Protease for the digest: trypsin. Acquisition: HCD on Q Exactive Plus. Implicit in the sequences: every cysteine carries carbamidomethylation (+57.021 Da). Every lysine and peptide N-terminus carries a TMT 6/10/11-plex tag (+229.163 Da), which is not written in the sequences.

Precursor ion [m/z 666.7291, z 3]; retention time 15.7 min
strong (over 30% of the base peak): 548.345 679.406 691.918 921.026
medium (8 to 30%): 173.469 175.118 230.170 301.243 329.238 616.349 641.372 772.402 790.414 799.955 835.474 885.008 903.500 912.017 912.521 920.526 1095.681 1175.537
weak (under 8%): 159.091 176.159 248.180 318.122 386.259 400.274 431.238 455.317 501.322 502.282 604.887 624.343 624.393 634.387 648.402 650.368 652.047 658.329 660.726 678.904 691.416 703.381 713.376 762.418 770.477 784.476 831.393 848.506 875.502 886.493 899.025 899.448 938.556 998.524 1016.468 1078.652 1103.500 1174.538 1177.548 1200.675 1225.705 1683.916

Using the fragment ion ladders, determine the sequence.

The precursor m/z of 666.7291 at charge 3+ translates to a neutral mass of 1997.165 Da.

y series | from C-terminus | start H2O + H+ (19.018):
y1 175.118: +156.100 = R
y3 431.238: +256.120 = tentatively Q + Q
y5 641.372: +210.134 = maybe L/I + P; order not shown
y7 1095.681: +454.309 = maybe K(+229.16) + P; order not shown
The last y ion falls 902.49 short of MH+, which corresponds to a gap of unknown composition

b ions: N-terminus first, starting mass one proton (1.007):
b1 329.238: +328.231 = V with the terminal +229.16
b2 400.274: +71.036 = A
b3 501.322: +101.048 = T
b4 616.349: +115.027 = D
b5 703.381: +87.032 = S
b6 790.414: +87.033 = S
b7 903.500: +113.086 = L/I

Reading, N- to C-terminus: VATDSSL[gap 454.309][gap 210.134][gap 256.120]R (unresolved stretches are given as masses). L = Leu or Ile.

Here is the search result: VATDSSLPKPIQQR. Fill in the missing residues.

454.309 Da is PK[TMT6plex], whose residues add up to 454.311.
210.134 Da is PI, whose residues add up to 210.137.
256.120 Da is QQ, whose residues add up to 256.117.
Total: 1997.168 Da calculated, 1997.165 Da from the precursor.

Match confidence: confident
Fragment assignments:
ion	m/z
y1+	175.118
cleaved tag	230.170
a1+	301.243
b1+	329.238
b2+	400.274
y3+	431.238
internal PK	455.317
b3+	501.322
y7++	548.345
y8++	604.887
b4+	616.349
y5-NH3+	624.343
y5+	641.372
y9++	648.402
prec-H2O+++	660.726
b9++	679.406
y10++	691.918
b5+	703.381
a6+	762.418
b6-H2O+	772.402
b11++	784.476
b6+	790.414
y12++	799.955
y13++	835.474
b12++	848.506
a7+	875.502
b7+	903.500
y7-NH3+	1078.652
y7+	1095.681